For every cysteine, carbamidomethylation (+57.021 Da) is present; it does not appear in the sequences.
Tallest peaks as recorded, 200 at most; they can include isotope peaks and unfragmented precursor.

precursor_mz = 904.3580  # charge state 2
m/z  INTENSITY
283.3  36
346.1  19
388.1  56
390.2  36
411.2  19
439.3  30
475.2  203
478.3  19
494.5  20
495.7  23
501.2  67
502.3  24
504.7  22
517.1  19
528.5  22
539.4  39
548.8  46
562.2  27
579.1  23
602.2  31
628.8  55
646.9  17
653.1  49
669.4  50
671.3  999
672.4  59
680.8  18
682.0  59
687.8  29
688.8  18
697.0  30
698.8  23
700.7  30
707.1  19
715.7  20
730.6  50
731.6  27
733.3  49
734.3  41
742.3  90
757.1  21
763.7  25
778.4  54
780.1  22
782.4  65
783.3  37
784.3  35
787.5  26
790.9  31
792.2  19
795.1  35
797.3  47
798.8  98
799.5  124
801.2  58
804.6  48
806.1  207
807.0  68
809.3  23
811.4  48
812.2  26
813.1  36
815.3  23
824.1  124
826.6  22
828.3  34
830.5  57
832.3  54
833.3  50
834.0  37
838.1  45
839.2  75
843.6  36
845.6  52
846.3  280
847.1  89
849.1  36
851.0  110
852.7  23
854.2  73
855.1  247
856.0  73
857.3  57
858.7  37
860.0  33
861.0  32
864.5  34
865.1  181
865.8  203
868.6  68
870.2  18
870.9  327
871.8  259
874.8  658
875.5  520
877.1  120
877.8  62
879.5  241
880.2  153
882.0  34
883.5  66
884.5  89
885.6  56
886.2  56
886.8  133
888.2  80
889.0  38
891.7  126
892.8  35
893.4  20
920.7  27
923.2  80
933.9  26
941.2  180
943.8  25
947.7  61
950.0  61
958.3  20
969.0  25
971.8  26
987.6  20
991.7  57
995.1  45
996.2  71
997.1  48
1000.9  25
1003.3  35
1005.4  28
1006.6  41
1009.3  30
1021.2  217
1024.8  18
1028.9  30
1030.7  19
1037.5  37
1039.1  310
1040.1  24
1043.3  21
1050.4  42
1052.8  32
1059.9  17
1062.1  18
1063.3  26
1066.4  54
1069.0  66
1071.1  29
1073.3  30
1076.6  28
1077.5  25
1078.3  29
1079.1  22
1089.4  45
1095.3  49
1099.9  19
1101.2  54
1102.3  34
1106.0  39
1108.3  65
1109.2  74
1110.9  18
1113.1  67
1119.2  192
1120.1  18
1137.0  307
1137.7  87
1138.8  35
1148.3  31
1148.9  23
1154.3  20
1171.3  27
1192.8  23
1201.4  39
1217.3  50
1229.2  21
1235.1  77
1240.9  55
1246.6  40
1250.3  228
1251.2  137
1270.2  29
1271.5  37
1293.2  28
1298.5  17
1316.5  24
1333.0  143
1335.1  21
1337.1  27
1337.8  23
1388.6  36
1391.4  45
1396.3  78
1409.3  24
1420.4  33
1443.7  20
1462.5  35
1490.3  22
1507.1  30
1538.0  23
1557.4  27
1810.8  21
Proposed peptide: DTEDTS(+79.97)S(+79.97)LGAPVSSPGK
Match probability: 40%
Alternatives: DTEDT(+79.97)SS(+79.97)LGAPVSSPGK 20%; DT(+79.97)EDTSS(+79.97)LGAPVSSPGK 10%; DTEDT(+79.97)S(+79.97)SLGAPVSSPGK 10%
The site of the modification is ambiguous.
Measured neutral mass: 1806.701 Da
Ions assigned, taking the likeliest candidate: y7+ = 671.3, b10+ = 1137.0, y5+ = 475.2, b10-H2O+ = 1119.2, y9+ = 799.5, y8+ = 742.3, y7+ isotope = 672.4, y4+ = 388.1, b9+ = 1066.4, y12+ = 1246.6, y14+ = 1462.5, b13+ = 1420.4, b8+ = 1009.3, b5+ = 562.2, b3+ = 346.1, b10-H2O+ isotope = 1120.1

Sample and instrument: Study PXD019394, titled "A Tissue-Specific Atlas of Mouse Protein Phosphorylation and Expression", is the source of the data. Sample origin: Mus musculus. The protease here was trypsin. Fragmentation: CID; instrument: LTQ Orbitrap. Fragment masses are of low resolution, good to about 0.5 m/z.